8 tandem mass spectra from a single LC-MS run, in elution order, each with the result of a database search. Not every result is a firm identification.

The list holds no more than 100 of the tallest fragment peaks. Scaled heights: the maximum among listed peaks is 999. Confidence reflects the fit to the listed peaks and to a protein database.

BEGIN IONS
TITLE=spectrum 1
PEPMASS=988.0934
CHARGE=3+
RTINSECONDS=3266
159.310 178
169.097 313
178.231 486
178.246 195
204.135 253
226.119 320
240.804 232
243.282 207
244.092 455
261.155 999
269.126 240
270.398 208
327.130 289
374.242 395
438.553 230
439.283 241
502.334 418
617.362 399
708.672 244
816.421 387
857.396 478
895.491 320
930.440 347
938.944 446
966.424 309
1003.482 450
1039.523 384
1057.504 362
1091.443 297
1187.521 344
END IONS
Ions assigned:
- y2, 204.135
- y3, 261.155
- y4, 374.242
- y5, 502.334
- y6, 617.362
- b3, 244.092
- b9, 857.396
- b11, 1057.504
Candidates, best first:
  GDAAGDKLELSEDS(+79.97)PNS(+79.97)EQELDKIGGK 0.50
  GDAAGDKLELS(+79.97)EDS(+79.97)PNSEQELDKIGGK 0.25
  GDAAGDKLELS(+79.97)EDSPNS(+79.97)EQELDKIGGK 0.10
The site of the modification is ambiguous.

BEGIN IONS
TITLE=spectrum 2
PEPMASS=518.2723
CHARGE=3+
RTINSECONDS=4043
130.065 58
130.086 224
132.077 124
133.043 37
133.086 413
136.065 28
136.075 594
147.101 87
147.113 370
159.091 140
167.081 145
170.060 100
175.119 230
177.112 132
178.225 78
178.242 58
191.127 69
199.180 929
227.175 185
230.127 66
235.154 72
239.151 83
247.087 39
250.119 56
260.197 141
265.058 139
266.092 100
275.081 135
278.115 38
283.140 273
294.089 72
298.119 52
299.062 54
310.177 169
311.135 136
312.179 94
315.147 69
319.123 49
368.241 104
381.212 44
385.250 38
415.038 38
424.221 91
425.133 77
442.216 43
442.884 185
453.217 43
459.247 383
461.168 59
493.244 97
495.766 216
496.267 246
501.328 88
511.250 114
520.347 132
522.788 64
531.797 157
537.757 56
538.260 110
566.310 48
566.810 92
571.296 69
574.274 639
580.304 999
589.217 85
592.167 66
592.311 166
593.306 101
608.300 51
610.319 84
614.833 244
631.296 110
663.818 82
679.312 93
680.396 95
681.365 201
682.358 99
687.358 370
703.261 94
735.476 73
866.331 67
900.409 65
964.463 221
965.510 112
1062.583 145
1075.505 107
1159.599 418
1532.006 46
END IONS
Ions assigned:
- y1, 147.113
- y2, 260.197
- y4, 520.347
- y6, 735.476
- y6++, 368.241
- y9, 1062.583
- y9++, 531.797
- y11++, 663.818
- y11+++, 442.884
- b2, 227.175
- y1-NH3, 130.086
- y9-H2O++, 522.788
- y10-H3PO4++, 566.310
- y11-H3PO4++, 614.833
- a2, 199.180
- internal PS(+79.97)PDD, 592.167
Candidates, best first:
  IIPS(+79.97)PDDSKFLLK 0.99
Calculated monoisotopic mass: 1551.7950 Da | Error: +0.1 ppm
Looks chimeric with: NC(+57.02)WQNYLDFHR (3+, m/z 518.23): y1 175.119, b2 275.081, y2 312.179, y3 459.247, y4 574.274, b4 589.217, y5 687.358, b5 703.261, y7 964.463

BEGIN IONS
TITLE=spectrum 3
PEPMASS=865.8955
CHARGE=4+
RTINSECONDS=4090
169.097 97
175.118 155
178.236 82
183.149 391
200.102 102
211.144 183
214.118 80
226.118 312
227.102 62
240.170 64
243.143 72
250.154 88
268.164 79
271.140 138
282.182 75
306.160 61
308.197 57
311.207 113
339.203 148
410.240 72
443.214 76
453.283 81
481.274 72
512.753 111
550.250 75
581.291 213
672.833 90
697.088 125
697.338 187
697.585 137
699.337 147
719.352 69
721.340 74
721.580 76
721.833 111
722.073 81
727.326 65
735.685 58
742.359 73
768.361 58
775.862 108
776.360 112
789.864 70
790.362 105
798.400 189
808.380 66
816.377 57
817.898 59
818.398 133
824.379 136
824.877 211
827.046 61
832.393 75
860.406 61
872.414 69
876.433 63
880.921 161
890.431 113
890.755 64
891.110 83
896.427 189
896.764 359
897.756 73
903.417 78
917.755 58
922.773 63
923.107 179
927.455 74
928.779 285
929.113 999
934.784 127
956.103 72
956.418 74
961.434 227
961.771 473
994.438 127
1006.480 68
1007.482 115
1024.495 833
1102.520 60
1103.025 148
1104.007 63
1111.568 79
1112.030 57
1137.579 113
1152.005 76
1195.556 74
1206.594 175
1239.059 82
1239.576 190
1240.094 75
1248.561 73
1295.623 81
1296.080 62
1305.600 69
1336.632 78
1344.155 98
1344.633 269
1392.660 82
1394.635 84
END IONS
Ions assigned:
- y1, 175.118
- y2, 306.160
- y3, 443.214
- y5, 699.337
- y6, 798.400
- y7, 927.455
- y8, 1024.495
- y8++, 512.753
- y9, 1137.579
- b3, 214.118
- b4, 271.140
- b6, 481.274
- y8-H2O, 1006.480
- y8-NH3, 1007.482
- y10-H3PO4, 1206.594
- a4, 243.143
- a6, 453.283
Candidates, best first:
  AAAGPLPPISADTRDQFGS(+79.97)SHS(+79.97)LPEVQQHMR 0.20
  AAAGPLPPISADTRDQFGSS(+79.97)HS(+79.97)LPEVQQHMR 0.15
  AAAGPLPPIS(+79.97)ADTRDQFGSSHS(+79.97)LPEVQQHMR 0.15
  AAAGPLPPISADT(+79.97)RDQFGSSHS(+79.97)LPEVQQHMR 0.05
  something else 0.45
The site of the modification is ambiguous.

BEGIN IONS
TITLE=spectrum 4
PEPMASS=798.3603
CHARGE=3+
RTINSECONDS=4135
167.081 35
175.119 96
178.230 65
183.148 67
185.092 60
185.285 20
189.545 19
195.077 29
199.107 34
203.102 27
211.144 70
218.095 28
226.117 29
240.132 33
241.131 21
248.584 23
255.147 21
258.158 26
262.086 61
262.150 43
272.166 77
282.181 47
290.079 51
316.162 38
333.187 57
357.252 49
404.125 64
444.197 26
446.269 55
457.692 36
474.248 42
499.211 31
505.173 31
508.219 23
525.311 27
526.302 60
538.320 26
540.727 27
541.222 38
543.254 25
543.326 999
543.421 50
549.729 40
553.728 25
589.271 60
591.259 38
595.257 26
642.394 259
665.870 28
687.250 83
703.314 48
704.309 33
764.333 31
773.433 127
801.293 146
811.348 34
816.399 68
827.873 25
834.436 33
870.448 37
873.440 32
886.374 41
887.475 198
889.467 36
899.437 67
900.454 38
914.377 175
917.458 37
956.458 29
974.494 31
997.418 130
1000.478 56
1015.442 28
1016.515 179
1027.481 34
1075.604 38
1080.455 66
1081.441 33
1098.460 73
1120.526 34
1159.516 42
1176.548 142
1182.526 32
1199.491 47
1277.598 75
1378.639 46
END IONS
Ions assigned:
- y1, 175.119
- y2, 262.150
- y3, 333.187
- y4, 446.269
- y5, 543.326
- y5++, 272.166
- y6, 642.394
- y7, 773.433
- y8, 887.475
- y9, 1016.515
- y10, 1176.548
- y11, 1277.598
- y12, 1378.639
- b2, 258.158
- b5, 687.250
- b6, 801.293
- b7, 914.377
- b7++, 457.692
- b8++, 508.219
- y3-NH3, 316.162
- y5-H2O, 525.311
- y5-NH3, 526.302
- y8-NH3, 870.448
- y10-NH3, 1159.516
- b2-NH3, 241.131
- b4-H3PO4, 474.248
- b5-H3PO4, 589.271
- b6-H3PO4, 703.314
- b7-H3PO4, 816.399
- b8-H2O, 997.418
- b8-H2O++, 499.211
- b9-H2O, 1098.460
- b9-H2O++, 549.729
- internal PL-CO, 183.148
- internal TT-H2O, 185.092
- internal TT, 203.102
- internal PL, 211.144
- internal TC(+57.02), 262.086
- internal PLA, 282.181
- internal C(+57.02)E, 290.079
- internal C(+57.02)EN, 404.125
- internal TC(+57.02)EN, 505.173
Candidates, best first:
  TRS(+79.97)FDNLTTTC(+57.02)ENMVPLASR 0.95
Calculated monoisotopic mass: 2392.0552 Da | Error: +1.6 ppm | Protein's organism: Mus musculus

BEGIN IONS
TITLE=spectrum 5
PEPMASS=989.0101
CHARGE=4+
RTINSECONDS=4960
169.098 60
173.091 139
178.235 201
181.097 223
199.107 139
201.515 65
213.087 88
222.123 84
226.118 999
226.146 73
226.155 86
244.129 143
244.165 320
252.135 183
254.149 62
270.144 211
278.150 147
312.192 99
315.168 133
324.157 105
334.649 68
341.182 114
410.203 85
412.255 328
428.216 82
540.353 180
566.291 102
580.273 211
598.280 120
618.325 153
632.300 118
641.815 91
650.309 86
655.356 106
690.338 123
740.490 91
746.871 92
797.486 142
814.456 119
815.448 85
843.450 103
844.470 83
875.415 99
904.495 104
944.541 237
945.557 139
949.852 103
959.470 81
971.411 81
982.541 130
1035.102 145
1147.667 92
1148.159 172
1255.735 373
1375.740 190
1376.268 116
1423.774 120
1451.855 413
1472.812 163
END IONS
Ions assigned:
- y2, 244.165
- y4, 412.255
- y5, 540.353
- y8, 797.486
- y9, 944.541
- y12, 1255.735
- y14, 1451.855
- y20++, 1035.102
- y22++, 1147.667
- y28++, 1423.774
- b2, 173.091
- b3, 244.129
- b4, 315.168
- y2-H2O, 226.155
- b3-H2O, 226.118
- b7-H2O, 566.291
- internal AP, 169.098
- internal PT-H2O, 181.097
- internal PT, 199.107
- internal APT-H2O, 252.135
- internal PGV, 254.149
- internal APT, 270.144
- internal PTL, 312.192
- internal PPE, 324.157
- internal TAAP, 341.182
- internal PTAAS, 428.216
Candidates, best first:
  ATAAPTAASST(+79.97)PPPEGATPQPGVHNLPVPTLFGTVKPAPK 0.35
  ATAAPTAASS(+79.97)TPPPEGATPQPGVHNLPVPTLFGTVKPAPK 0.20
  ATAAPTAAS(+79.97)STPPPEGATPQPGVHNLPVPTLFGTVKPAPK 0.15
  ATAAPT(+79.97)AASSTPPPEGATPQPGVHNLPVPTLFGTVKPAPK 0.10
  something else 0.20
The site of the modification is ambiguous.
Protein's organism: Mus musculus

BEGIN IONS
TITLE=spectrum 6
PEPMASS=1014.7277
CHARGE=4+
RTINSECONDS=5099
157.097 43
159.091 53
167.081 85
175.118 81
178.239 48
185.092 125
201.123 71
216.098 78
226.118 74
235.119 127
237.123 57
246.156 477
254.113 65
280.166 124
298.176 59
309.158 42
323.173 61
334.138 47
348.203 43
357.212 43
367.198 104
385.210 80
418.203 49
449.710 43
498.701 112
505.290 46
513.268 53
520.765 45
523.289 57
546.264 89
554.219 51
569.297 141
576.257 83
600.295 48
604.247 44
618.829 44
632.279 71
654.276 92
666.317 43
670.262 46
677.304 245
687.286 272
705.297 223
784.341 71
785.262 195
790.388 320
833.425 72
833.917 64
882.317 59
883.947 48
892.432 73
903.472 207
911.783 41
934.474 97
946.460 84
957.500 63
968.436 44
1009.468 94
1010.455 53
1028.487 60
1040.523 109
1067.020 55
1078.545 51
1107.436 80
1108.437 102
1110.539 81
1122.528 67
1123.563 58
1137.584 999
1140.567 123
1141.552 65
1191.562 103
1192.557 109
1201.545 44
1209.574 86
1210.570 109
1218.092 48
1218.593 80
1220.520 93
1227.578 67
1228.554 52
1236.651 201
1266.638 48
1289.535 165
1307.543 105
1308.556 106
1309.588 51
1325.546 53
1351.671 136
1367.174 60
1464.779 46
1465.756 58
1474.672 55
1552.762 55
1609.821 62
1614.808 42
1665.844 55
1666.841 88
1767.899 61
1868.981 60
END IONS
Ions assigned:
- y1, 175.118
- y2, 246.156
- y4, 418.203
- y5, 546.264
- y6, 677.304
- y7, 790.388
- y8, 903.472
- y9, 1040.523
- y9++, 520.765
- y10, 1137.584
- y10++, 569.297
- y11, 1236.651
- y11++, 618.829
- y12, 1351.671
- y13, 1464.779
- y16, 1665.844
- y16++, 833.425
- y17++, 883.947
- y18++, 934.474
- b12, 1325.546
- b6-H3PO4, 604.247
- b7-H3PO4, 705.297
- b7-H2O, 785.262
- b8-H2O, 882.317
- b10-H2O, 1107.436
- b10-H2O++, 554.219
- b11-H2O, 1220.520
- b12-H3PO4, 1227.578
- b12-H2O, 1307.543
- b12-H2O++, 654.276
- prec-NH3++++, 1010.455
- internal SP-CO, 157.097
- internal SP-H2O, 167.081
- internal SP, 185.092
- internal LS, 201.123
- internal SQ, 216.098
- internal PQ, 226.118
- internal PH, 235.119
- internal LSP-H2O, 280.166
- internal LSP, 298.176
- internal PPQ, 323.173
- internal PHI, 348.203
- internal LSPS, 385.210
- internal PSLSQ, 513.268
- internal PPQLS, 523.289
- internal PSLSQS, 600.295
- b10-H2O M+1, 1108.437
- b12-H2O M+1, 1308.556
- y16 M+1, 1666.841
Candidates, best first:
  EPS(+79.97)GNHTPPQLSPSLSQSTYTTGGSLDVPHIIMQGDAR 0.70
  EPSGNHT(+79.97)PPQLSPSLSQSTYTTGGSLDVPHIIMQGDAR 0.20
The site of the modification is ambiguous.
Protein's organism: Mus musculus

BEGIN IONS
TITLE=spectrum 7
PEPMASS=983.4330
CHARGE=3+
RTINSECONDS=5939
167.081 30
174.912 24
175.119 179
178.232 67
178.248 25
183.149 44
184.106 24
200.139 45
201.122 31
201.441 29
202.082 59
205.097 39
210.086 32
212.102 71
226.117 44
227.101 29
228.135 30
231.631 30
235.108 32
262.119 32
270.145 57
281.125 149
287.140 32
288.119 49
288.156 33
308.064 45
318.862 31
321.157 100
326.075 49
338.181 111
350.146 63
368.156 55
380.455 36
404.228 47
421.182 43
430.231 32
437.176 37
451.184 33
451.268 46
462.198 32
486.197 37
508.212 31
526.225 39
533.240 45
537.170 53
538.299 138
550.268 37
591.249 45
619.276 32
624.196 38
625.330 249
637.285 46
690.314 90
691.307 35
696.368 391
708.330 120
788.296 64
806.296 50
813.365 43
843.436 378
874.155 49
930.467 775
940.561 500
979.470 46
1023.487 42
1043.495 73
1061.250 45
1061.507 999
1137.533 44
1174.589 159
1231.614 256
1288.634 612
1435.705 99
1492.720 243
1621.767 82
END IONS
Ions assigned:
- y1, 175.119
- y2, 338.181
- y3, 451.268
- y4, 538.299
- y5, 625.330
- y6, 696.368
- y7, 843.436
- y8, 930.467
- y9, 1061.507
- y10, 1174.589
- y11, 1231.614
- y12, 1288.634
- y13, 1435.705
- y14, 1492.720
- y15, 1621.767
- b3, 326.075
- b5, 537.170
- b6, 624.196
- y2-NH3, 321.157
- y9-H2O, 1043.495
- b3-H2O, 308.064
- b6-H3PO4, 526.225
- b9-H3PO4, 813.365
- internal TV, 201.122
- internal NS, 202.082
- internal GF, 205.097
- internal PN, 212.102
- internal GGI, 228.135
- internal SF, 235.108
- internal GFG, 262.119
- internal STV-H2O, 270.145
- internal TEG, 288.119
- internal STV, 288.156
Candidates, best first:
  ASS(+79.97)PNSTVSNNSTEGFGGIMSFASSLYR 0.80
  AS(+79.97)SPNSTVSNNSTEGFGGIMSFASSLYR 0.15
The site of the modification is ambiguous.
Protein's organism: Mus musculus

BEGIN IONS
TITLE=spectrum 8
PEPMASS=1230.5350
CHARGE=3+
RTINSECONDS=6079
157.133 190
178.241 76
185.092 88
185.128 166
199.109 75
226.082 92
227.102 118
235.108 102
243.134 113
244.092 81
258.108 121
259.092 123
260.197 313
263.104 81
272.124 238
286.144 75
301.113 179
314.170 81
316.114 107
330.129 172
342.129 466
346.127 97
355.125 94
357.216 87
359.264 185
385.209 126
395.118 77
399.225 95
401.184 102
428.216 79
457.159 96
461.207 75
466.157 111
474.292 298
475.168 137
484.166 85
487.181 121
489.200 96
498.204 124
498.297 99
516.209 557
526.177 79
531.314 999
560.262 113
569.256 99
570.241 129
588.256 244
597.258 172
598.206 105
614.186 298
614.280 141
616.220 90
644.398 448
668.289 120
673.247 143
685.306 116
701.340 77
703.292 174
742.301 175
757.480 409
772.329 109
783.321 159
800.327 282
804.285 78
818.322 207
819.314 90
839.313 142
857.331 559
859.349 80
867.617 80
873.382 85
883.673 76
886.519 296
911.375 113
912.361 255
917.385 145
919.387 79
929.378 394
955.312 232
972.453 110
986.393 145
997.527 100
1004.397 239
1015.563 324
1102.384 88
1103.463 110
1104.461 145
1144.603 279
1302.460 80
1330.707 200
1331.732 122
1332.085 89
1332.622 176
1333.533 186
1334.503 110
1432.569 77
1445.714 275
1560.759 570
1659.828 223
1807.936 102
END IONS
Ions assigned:
- y2, 260.197
- y3, 359.264
- y4, 474.292
- y5, 531.314
- y6, 644.398
- y7, 757.480
- y8, 886.519
- y9, 1015.563
- y10, 1144.603
- y12, 1330.707
- y13, 1445.714
- y14, 1560.759
- y15, 1659.828
- b2, 185.128
- b3, 314.170
- b4, 428.216
- b6, 614.280
- b7, 685.306
- b9, 929.378
- b6-NH3, 597.258
- b7-NH3, 668.289
- b8-NH3, 783.321
- b9-H2O, 911.375
- b9-NH3, 912.361
- a2, 157.133
- internal PS, 185.092
- internal EP-CO, 199.109
- internal EN-H2O, 226.082
- internal EP, 227.102
- internal SF, 235.108
- internal LE, 243.134
- internal EN, 244.092
- internal GEA, 258.108
- internal EE, 259.092
- internal DF, 263.104
- internal GDV, 272.124
- internal ENG, 301.113
- internal EAD, 316.114
- internal VDD, 330.129
- internal DEP, 342.129
- internal LGDV, 385.209
- internal LLGD, 399.225
- internal DPED, 457.159
- internal SEEE, 475.168
- internal PEDF, 489.200
- internal PSFS(+79.97)D, 614.186
- internal PEDFVD, 703.292
Candidates, best first:
  ALENGEADEPSFS(+79.97)DPEDFVDDVSEEELLGDVLK 0.65
  ALENGEADEPS(+79.97)FSDPEDFVDDVSEEELLGDVLK 0.35
The site of the modification is ambiguous.
Protein's organism: Mus musculus

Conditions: The sample is from Mus musculus. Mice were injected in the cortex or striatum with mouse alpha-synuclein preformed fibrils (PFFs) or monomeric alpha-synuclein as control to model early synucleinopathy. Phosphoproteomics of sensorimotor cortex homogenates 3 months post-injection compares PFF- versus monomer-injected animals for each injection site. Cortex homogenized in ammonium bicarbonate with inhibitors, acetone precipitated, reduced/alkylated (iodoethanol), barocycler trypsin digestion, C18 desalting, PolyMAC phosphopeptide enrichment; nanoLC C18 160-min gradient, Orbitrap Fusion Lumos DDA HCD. Cleaved with trypsin. The measurements used Orbitrap Fusion Lumos as the mass spectrometer and HCD for fragmentation.